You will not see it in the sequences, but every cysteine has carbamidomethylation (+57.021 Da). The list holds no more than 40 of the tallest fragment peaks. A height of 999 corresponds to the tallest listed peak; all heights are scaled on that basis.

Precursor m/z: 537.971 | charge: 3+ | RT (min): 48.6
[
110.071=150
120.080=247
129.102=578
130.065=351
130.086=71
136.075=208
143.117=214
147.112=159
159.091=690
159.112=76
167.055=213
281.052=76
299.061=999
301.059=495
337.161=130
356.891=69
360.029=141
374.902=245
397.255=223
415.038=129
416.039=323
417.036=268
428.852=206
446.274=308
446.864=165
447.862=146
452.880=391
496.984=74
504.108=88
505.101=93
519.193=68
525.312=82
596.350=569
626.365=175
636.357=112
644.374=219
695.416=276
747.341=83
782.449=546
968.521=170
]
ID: [Acetyl]-KKFPTWSVAQHLK
ID confidence: 0.98
Also possible: none close
Formula: C77H118N20O18
Monoisotopic mass: 1610.8933 Da
Matched intensity: 49%
Protein: Lysozyme g-like protein 2 (LYG2, Q86SG7)
Position in protein: 161-173
Species: Homo sapiens
Neutral mass: 1610.891 Da
Order not shown by the fragments: K1-F3, P4-T5, H11-L12
Fragment matches: imm(H) at 110.071, imm(F) at 120.080, y1-H2O at 129.102, y1-NH3 at 130.086, a1 at 143.117, y1 at 147.112, imm(W) at 159.091, internal-AQH at 337.161, y3 at 397.255, b3 at 446.274, y4 at 525.312, y5 at 596.350, b5-H2O at 626.365, b5 at 644.374, y6 at 695.416, y7 at 782.449, y8 at 968.521

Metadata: Biological source: Homo sapiens. For these spectra the fragmentation method was HCD.